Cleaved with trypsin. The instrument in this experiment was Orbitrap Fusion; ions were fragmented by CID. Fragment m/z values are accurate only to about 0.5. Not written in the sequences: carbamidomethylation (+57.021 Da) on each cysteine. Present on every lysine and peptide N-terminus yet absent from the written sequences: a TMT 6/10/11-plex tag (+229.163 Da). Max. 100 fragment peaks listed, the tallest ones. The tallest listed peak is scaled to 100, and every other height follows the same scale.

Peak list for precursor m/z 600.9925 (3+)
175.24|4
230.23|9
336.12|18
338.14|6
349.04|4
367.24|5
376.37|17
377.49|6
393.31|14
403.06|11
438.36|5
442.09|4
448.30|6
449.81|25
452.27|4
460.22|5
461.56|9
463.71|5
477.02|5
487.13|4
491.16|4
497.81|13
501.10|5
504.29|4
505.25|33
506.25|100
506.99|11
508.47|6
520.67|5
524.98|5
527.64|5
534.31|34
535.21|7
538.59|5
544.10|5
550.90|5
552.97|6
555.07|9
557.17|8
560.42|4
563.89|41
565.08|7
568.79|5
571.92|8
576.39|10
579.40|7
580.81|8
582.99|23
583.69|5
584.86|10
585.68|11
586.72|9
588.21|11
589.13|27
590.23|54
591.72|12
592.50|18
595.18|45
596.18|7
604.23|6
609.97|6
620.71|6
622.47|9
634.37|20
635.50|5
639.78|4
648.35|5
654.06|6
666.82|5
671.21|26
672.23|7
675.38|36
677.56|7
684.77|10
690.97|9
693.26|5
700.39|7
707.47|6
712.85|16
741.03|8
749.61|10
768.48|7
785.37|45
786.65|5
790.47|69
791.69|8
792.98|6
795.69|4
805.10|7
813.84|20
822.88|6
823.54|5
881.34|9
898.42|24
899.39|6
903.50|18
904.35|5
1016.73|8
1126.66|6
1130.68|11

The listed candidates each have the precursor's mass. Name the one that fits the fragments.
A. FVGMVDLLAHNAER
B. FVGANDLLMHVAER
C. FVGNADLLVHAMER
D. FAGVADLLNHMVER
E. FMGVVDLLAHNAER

D; FAGVADLLNHMVER.

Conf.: 99%
Identified fragments:
y8^2+ 506.25
b6 790.47
parent-18^3+ 595.18
y6 785.37
y9^2+ 563.89
b5 675.38
y4 534.31
b3 505.25
y5 671.21
y7^2+ 449.81
y7 898.42
b13^2+ 813.84
b10^2+ 634.37
b7 903.50
y5^2+ 336.12
y9^3+ 376.37
y13^2+ 712.85
y6^2+ 393.31
b9 1130.68
b12^2+ 749.61
a4 576.39
b11-18^2+ 690.97
b8 1016.73
y4 isotope 535.21
y5 isotope 672.23
y7 isotope 899.39
y9 1126.66
b2 448.30
b7 isotope 904.35
y1 175.24